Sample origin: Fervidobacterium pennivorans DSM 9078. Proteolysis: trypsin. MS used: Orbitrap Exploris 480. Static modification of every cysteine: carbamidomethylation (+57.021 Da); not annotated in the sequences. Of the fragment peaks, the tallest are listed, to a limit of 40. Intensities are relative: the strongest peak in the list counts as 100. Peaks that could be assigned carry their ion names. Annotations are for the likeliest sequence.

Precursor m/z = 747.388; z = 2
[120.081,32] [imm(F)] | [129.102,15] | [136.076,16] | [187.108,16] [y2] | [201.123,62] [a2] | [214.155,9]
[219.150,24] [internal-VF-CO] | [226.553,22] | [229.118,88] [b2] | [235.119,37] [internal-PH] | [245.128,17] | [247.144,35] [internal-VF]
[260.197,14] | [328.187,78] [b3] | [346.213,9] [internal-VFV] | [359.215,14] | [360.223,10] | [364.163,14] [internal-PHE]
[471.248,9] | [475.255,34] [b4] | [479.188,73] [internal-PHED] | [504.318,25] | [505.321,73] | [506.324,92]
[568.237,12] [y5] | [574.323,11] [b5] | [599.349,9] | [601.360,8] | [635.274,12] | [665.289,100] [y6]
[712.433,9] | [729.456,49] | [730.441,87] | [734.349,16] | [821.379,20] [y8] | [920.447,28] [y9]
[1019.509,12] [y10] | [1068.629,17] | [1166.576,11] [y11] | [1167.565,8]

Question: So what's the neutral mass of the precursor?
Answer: With 1.00728 as the proton mass, (m/z − 1.00728) × 2 = 1492.761 Da.

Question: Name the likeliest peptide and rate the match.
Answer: DIVFVVGVPHEDPA [very high]

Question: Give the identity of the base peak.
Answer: m/z 665.289, ion y6, the last 6 residues (PHEDPA), charge 1+.

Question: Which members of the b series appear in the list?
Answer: b2, b3, b4 and b5.

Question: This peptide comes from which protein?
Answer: DUF3798 domain-containing protein (Ferpe_1690, H9UE05), residues 107 to 120.